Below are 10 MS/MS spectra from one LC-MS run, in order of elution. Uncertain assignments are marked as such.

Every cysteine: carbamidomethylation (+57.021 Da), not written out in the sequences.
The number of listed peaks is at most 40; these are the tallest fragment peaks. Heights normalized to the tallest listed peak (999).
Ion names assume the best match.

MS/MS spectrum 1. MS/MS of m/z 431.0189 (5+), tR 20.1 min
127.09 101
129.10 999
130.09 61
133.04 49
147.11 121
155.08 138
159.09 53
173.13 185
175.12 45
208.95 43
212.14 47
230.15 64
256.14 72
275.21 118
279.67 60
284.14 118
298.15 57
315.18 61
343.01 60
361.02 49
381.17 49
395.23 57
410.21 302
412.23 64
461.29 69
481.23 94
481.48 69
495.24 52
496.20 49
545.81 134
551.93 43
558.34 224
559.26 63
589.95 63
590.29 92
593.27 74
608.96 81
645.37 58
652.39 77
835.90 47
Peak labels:
- y1 +K, 147.11
- y2 +K, 275.21
- y3 +W, 461.29
- y4 +P, 558.34
- y4^2, 279.67
- y5 +S, 645.37
- y9^2, 593.27
- y13^2, 835.90
- y14^3 +P, 589.95
- y15^3 +G, 608.96
- b2 +TK, 230.15
- y1-H2O, 129.10
- y1-NH3, 130.09
- b2-H2O, 212.14
- internal PGPE, 381.17
- internal PWK, 412.23
- internal PGPED, 496.20
- imm(C(cam)), 133.04
- imm(W), 159.09
- y14^3 isotope, 590.29
Best hit: TKPGPEDKLHDQCSPWKK
Posterior probability: 99%
Protein: Folate receptor beta (FOLR2, P14207)
Position in protein: 39-56

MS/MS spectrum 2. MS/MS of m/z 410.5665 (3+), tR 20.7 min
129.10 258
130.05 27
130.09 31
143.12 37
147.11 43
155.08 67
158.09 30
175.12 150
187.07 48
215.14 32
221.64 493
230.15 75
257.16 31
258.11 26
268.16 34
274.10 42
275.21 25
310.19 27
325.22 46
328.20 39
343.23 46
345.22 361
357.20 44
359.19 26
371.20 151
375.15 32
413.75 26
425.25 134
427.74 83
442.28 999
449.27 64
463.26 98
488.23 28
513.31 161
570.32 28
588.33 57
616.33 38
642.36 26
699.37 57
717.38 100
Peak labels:
- y1 +R, 175.12
- y3 +GI, 345.22
- y4 +P, 442.28
- y4^2, 221.64
- y5 +A, 513.31
- y5^2, 257.16
- y6 +E, 642.36
- b2 +TK, 230.15
- b3 +L, 343.23
- b6 +TSG, 588.33
- b7 +E, 717.38
- b7^2, 359.19
- y1-NH3, 158.09
- y3-NH3, 328.20
- y4-NH3, 425.25
- b3-H2O, 325.22
- b6-H2O, 570.32
- internal PG, 155.08
- internal GE, 187.07
- internal LT, 215.14
- internal GEA, 258.11
- internal PGI, 268.16
- internal SGE, 274.10
- internal TSGE, 375.15
Best hit: TKLTSGEAPGIR
Posterior probability: 99%
Protein: Titin (TTN, Q8WZ42)
Position in protein: 31452-31463

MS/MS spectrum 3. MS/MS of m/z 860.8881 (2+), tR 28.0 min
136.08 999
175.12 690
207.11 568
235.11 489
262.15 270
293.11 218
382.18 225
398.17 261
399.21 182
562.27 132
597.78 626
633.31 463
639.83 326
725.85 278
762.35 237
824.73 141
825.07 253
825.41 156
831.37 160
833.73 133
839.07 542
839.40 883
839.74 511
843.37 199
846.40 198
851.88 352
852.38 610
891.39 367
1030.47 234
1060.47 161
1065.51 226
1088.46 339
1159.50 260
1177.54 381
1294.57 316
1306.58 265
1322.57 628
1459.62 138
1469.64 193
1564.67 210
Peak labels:
- y1 +R, 175.12
- y2 +S, 262.15
- y3 +H, 399.21
- y4 +Y, 562.27
- y5 +A, 633.31
- y6 +E, 762.35
- y7 +E, 891.39
- y9^2 +FR, 597.78
- b2 +AY, 235.11
- b3 +Y, 398.17
- b8, 1088.46
- b9 +A, 1159.50
- b10 +Y, 1322.57
- b11 +H, 1459.62
- y3-NH3, 382.18
- y8-NH3, 1030.47
- y9-NH3, 1177.54
- y10-NH3, 1306.58
- y11-NH3, 1469.64
- a2, 207.11
- a8, 1060.47
- a10, 1294.57
- p-H2O^2, 851.88
- p-NH3^2, 852.38
- internal YE, 293.11
- imm(Y), 136.08
Best hit: AYYEFREEAYHSR
Posterior probability: 99%
Protein: Heterogeneous nuclear ribonucleoprotein U-like protein 2 (HNRNPUL2, Q1KMD3)
Position in protein: 213-225

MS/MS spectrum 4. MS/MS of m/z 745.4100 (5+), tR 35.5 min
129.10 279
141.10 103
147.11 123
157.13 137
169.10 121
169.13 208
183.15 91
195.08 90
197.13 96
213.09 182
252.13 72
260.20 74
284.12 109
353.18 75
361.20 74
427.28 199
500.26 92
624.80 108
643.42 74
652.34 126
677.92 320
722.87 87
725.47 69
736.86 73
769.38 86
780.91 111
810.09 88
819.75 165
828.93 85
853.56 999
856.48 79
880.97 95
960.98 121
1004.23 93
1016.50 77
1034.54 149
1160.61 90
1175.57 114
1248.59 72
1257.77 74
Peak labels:
- y1 +K, 147.11
- y5, 643.42
- y7 +PI, 853.56
- y7^2, 427.28
- y11, 1257.77
- y12^2 +P, 677.92
- y28^3, 1004.23
- y1-H2O, 129.10
- b2-H2O, 213.09
- b3-H2O, 284.12
- internal PGP, 252.13
Best hit: ETAPVSQPENKPESKPGPVGPELPPGHIPIQVIRK
Posterior probability: 60%

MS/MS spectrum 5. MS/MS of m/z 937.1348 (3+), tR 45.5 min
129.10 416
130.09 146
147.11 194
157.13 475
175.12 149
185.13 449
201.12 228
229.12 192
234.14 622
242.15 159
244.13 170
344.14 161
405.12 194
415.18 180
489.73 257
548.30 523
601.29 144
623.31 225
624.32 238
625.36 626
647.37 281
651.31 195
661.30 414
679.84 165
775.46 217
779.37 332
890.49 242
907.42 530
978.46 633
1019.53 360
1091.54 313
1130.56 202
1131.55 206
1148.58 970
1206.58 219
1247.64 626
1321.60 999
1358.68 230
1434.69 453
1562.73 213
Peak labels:
- y1 +K, 147.11
- y2 +S, 234.14
- y5 +NSL, 548.30
- y6 +V, 647.37
- y7 +K, 775.46
- y8 +D, 890.49
- y9 +E, 1019.53
- y10 +E, 1148.58
- y11 +V, 1247.64
- y11^2, 624.32
- b2 +AL, 185.13
- b6, 651.31
- b7 +Q, 779.37
- b8 +Q, 907.42
- b9 +A, 978.46
- b9^2, 489.73
- b10 +L, 1091.54
- b11 +D, 1206.58
- b12 +D, 1321.60
- b12^2, 661.30
- b13 +L, 1434.69
- b14 +Q, 1562.73
- b20^2, 1131.55
- y1-H2O, 129.10
- y1-NH3, 130.09
- y10-H2O, 1130.56
- y12-NH3, 1358.68
- y12-NH3^2, 679.84
- a2, 157.13
- a6, 623.31
- internal SL, 201.12
- internal LD, 229.12
- internal LQ, 242.15
- internal DK, 244.13
- internal LDD, 344.14
- internal ALDD, 415.18
Best hit: ALQ[Deamidated]EAHQQALDDLQVEEDKVNSLSK
Posterior probability: 95%
Protein: Myosin-6 (MYH6, P13533)
Position in protein: 1000-1024

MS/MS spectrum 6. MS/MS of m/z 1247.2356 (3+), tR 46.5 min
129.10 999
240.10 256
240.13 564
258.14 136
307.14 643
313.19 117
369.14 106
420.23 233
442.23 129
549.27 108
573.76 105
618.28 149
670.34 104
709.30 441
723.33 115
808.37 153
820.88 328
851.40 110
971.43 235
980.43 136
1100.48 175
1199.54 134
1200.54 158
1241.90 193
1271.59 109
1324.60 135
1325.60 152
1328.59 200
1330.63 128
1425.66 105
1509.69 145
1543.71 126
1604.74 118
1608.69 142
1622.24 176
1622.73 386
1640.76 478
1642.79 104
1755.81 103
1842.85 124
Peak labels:
- y2 +CK, 307.14
- y3 +L, 420.23
- y4 +E, 549.27
- y5 +C, 709.30
- y6 +V, 808.37
- y7 +Y, 971.43
- y8 +E, 1100.48
- y9 +V, 1199.54
- y10 +E, 1328.59
- y12 +SK, 1543.71
- y14 +DP, 1755.81
- y15 +S, 1842.85
- y30^2, 1622.24
- b2 +[Gln->pyro-Glu]-QQ, 240.10
- b3 +E, 369.14
- b6 +KPE, 723.33
- b8 +GA, 851.40
- b9 +E, 980.43
- b13, 1324.60
- b14 +T, 1425.66
- b16 +TN, 1640.76
- b16^2, 820.88
- y1-H2O, 129.10
- b12-H2O^2, 618.28
- b15-NH3, 1509.69
- b16-H2O, 1622.73
- internal EK-H2O, 240.13
- internal EK, 258.14
- internal PSK, 313.19
- internal PSKE, 442.23
- internal PSKEVE, 670.34
- y9 isotope, 1200.54
- b13 isotope, 1325.60
Best hit: [Gln->pyro-Glu]-QQEKPEGAETTAATTNGSLSDPSKEVEYVCELCK
Posterior probability: 99%
Protein: LIM and cysteine-rich domains protein 1 (LMCD1, Q9NZU5)
Position in protein: 214-247

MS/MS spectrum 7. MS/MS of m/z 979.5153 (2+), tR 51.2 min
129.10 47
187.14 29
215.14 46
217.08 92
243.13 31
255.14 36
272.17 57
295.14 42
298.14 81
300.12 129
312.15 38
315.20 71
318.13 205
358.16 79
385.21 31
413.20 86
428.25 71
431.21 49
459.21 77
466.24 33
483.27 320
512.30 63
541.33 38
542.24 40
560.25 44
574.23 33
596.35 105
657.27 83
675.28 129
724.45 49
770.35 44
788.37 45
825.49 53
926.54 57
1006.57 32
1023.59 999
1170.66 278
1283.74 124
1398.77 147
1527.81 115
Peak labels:
- y2 +PR, 272.17
- y4 +PN, 483.27
- y5 +I, 596.35
- y6 +K, 724.45
- y7 +T, 825.49
- y8 +T, 926.54
- y9 +P, 1023.59
- y9^2, 512.30
- y10 +F, 1170.66
- y11 +L, 1283.74
- y12 +D, 1398.77
- y13 +E, 1527.81
- b2 +TD, 217.08
- b3 +T, 318.13
- b4 +L, 431.21
- b5 +E, 560.25
- b6 +D, 675.28
- b7 +L, 788.37
- y2-NH3, 255.14
- y4-NH3, 466.24
- y9-NH3, 1006.57
- b3-H2O, 300.12
- b4-H2O, 413.20
- b5-H2O, 542.24
- b6-H2O, 657.27
- b7-H2O, 770.35
- internal TL-CO, 187.14
- internal TL, 215.14
- internal LE, 243.13
- internal LED, 358.16
- internal PTTK, 428.25
- internal DTLE, 459.21
- internal PTTKI, 541.33
Best hit: TDTLEDLFPTTKIPNPR
Posterior probability: 99%
Protein: X-ray repair cross-complementing protein 5 (XRCC5, P13010)
Position in protein: 470-486

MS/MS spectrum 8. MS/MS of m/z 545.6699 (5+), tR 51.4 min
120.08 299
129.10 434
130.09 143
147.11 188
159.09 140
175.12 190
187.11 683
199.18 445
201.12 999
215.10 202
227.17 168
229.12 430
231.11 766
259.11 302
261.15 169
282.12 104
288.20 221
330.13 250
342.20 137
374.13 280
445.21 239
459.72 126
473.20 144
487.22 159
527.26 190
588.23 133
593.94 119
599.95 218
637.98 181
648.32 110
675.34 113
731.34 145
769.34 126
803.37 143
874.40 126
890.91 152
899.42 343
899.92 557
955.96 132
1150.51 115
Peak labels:
- y1 +K, 147.11
- y2 +N, 261.15
- y4 +HE, 527.26
- y6 +FE, 803.37
- y7 +A, 874.40
- y9 +FE, 1150.51
- y15^2, 899.42
- y15^3, 599.95
- y16^2 +I, 955.96
- y17^3 +L, 675.34
- b2 +[Gln->pyro-Glu]-QF, 259.11
- b3 +D, 374.13
- b4 +V, 473.20
- b5 +D, 588.23
- y1-H2O, 129.10
- y1-NH3, 130.09
- y15-NH3^2, 890.91
- a2, 231.11
- a4, 445.21
- internal SGH, 282.12
- internal DVD, 330.13
- internal DIL, 342.20
- imm(F), 120.08
- y15^2 isotope, 899.92
Best hit: [Gln->pyro-Glu]-QFDVDILISGHTHKFEAFEHENK
Posterior probability: 99%
Protein: Vacuolar protein sorting-associated protein 29 (VPS29, Q9UBQ0)
Position in protein: 105-127

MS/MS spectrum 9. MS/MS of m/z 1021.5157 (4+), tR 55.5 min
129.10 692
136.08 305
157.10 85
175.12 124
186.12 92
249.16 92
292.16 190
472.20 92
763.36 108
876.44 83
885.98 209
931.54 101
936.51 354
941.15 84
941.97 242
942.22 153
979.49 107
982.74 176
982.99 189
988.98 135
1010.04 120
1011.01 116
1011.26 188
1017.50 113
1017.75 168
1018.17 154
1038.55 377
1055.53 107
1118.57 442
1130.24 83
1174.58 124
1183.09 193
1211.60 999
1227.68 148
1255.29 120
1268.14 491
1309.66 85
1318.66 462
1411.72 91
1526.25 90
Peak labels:
- y1 +R, 175.12
- y9, 931.54
- y12 +PQA, 1227.68
- y17^2, 885.98
- y18^2 +T, 936.51
- y19^2 +F, 1010.04
- y20^2 +G, 1038.55
- y21^2 +C, 1118.57
- y22^2 +E, 1183.09
- y23^2 +G, 1211.60
- y24^2 +L, 1268.14
- y25^2 +T, 1318.66
- y27^3 +GK, 941.15
- y28^3 +D, 979.49
- y29^2 +D, 1526.25
- y30^3 +L, 1055.53
- y35^3, 1255.29
- b1 +[Carbamyl]-L, 157.10
- y22-NH3^2, 1174.58
- a1, 129.10
- a2, 292.16
- internal GK, 186.12
- internal DDQL, 472.20
- imm(Y), 136.08
Best hit: [Carbamyl]-LYKDDQLLDDGKTLGECGFTSQTARPQAPATVGLAFR
Posterior probability: 98%
Protein: Elongin-B (ELOB, Q15370)
Position in protein: 44-80

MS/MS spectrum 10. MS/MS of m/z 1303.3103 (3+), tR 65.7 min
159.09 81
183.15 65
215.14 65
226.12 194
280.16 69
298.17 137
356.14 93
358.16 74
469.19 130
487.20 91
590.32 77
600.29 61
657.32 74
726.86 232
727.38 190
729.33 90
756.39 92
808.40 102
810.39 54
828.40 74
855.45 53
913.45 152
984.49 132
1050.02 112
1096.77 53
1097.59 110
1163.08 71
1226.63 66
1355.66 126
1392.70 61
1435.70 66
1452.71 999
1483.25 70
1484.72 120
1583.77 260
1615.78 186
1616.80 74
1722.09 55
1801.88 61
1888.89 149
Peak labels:
- y5, 590.32
- y6 +H, 727.38
- y7 +W, 913.45
- y8 +A, 984.49
- y9 +L, 1097.59
- y10 +E, 1226.63
- y12 +PE, 1452.71
- y12^2, 726.86
- y13 +Y, 1615.78
- y13^2, 808.40
- y14 +W, 1801.88
- y15 +S, 1888.89
- y17^2 +PL, 1050.02
- y19^2 +PQ[Deamidated], 1163.08
- y25^2, 1483.25
- b4, 487.20
- b5 +L, 600.29
- b6 +E, 729.33
- b7 +V, 828.40
- b12, 1355.66
- b13 +E, 1484.72
- b14 +V, 1583.77
- y12-NH3, 1435.70
- b4-H2O, 469.19
- b7-H2O, 810.39
- a2, 215.14
- internal PLS-H2O, 280.16
- internal PLS, 298.17
- internal PEE, 356.14
- internal LED, 358.16
- imm(W), 159.09
Best hit: ELEDLEVDGQKVEVPQ[Deamidated]PLSWYPEELAWHTNLSR
Posterior probability: 60%
Other contenders: ELEDLEVDGQKVEVPQPLSWYPEELAWHTNLSR with an M+1 precursor 40%
Either deamidation, or the instrument picked a heavier isotope.
Protein: RNA cytosine C(5)-methyltransferase NSUN2 (NSUN2, Q08J23)
Position in protein: 101-133

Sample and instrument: Source organism: Homo sapiens. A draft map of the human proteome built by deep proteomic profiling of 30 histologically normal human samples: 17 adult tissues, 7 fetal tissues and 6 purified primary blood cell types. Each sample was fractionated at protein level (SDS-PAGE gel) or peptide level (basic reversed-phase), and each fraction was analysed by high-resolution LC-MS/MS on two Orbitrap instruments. Sample conditions: clinical group: histologically normal; time: fetal; material: heart; extract: basic reversed-phase peptide fractionation; method: basic reversed-phase fractionation, LTQ Orbitrap Elite; fraction: 13. Digested with trypsin. Precursors were fragmented using HCD.